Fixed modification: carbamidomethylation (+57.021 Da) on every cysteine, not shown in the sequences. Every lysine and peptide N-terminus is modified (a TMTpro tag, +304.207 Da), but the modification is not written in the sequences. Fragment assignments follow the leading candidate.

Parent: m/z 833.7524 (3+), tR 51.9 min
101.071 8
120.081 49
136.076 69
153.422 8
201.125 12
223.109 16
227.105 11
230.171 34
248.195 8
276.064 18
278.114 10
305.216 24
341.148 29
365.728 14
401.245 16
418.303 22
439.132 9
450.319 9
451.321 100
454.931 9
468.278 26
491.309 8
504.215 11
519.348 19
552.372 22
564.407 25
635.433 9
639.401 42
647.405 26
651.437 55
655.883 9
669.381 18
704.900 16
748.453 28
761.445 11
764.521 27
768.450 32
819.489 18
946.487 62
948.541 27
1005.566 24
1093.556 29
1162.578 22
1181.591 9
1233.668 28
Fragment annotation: 451.321 y1, 136.076 immonium Y, 946.487 b5, 120.081 immonium F, 639.401 y3, 768.450 y4, 1093.556 b6, 468.278 b1, 305.216 whole tag, 1162.578 b7-H2O, 552.372 y2, 276.064 internal CD, 439.132 internal YCD
Call: YYSDLFSYCDIESTK 0.99
Modifications: only the fixed ones
Theoretical neutral mass: 2498.2172 Da
Mass error: +7.2 ppm
Share of listed intensity explained: 47%
Bonds covered: 7 of 14
Protein: RalBP1-associated Eps domain-containing protein 1 (Reps1, O54916)
Position in protein: 13-27
Species: Mus musculus
Order not fixed by the main ion series: Y2-L5, S7-I11

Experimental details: The material is from Mus musculus. Experimental condition: material: medial prefrontal cortex. The digesting enzyme was trypsin. Recorded on Orbitrap Fusion Lumos.